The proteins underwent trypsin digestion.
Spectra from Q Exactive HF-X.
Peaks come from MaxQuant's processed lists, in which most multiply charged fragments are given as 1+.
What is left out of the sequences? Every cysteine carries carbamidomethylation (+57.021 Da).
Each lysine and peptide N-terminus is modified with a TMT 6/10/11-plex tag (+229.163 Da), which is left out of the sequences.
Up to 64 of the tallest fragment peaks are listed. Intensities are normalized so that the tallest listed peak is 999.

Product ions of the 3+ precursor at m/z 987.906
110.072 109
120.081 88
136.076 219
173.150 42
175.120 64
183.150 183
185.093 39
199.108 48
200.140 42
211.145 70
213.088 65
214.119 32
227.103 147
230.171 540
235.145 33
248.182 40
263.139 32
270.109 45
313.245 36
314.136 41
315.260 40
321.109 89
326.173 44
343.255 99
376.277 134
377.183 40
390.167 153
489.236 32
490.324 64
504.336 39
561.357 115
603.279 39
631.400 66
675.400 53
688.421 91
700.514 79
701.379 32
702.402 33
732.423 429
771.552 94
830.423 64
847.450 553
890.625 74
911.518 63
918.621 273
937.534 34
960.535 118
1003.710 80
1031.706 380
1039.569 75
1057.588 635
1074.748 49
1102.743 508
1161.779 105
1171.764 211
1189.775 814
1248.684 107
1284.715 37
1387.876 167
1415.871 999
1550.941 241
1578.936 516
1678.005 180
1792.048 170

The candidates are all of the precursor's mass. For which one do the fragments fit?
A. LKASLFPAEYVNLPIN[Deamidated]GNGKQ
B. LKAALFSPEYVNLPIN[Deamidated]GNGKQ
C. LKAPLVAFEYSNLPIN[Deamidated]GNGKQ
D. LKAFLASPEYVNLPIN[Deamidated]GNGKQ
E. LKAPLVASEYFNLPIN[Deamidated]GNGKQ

Answer: D (LKAFLASPEYVNLPIN[Deamidated]GNGKQ).

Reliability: high, 99%
Assigned peaks:
* 120.081 = immonium F
* 136.076 = immonium Y
* 183.150 = internal LP-CO
* 185.093 = internal SP
* 199.108 = internal PE-CO
* 211.145 = internal LP
* 214.119 = internal VN
* 227.103 = internal PE
* 230.171 = intact tag
* 235.145 = internal YV-CO
* 263.139 = internal YV
* 314.136 = internal SPE
* 315.260 = a1
* 326.173 = internal PIN[Deamidated]
* 343.255 = b1
* 377.183 = internal YVN
* 390.167 = internal PEY
* 489.236 = internal PEYV
* 504.336 = y2
* 561.357 = y3
* 603.279 = internal PEYVN
* 675.400 = y4
* 700.514 = b2
* 732.423 = y5
* 771.552 = b3
* 830.423 = y6-NH3
* 847.450 = y6
* 890.625 = a4
* 918.621 = b4
* 960.535 = y7
* 1003.710 = a5
* 1031.706 = b5
* 1057.588 = y8
* 1074.748 = a6
* 1102.743 = b6
* 1161.779 = a7
* 1171.764 = b7-H2O
* 1189.775 = b7
* 1284.715 = y10
* 1387.876 = a9
* 1415.871 = b9
* 1550.941 = a10
* 1578.936 = b10
* 1678.005 = b11
* 1792.048 = b12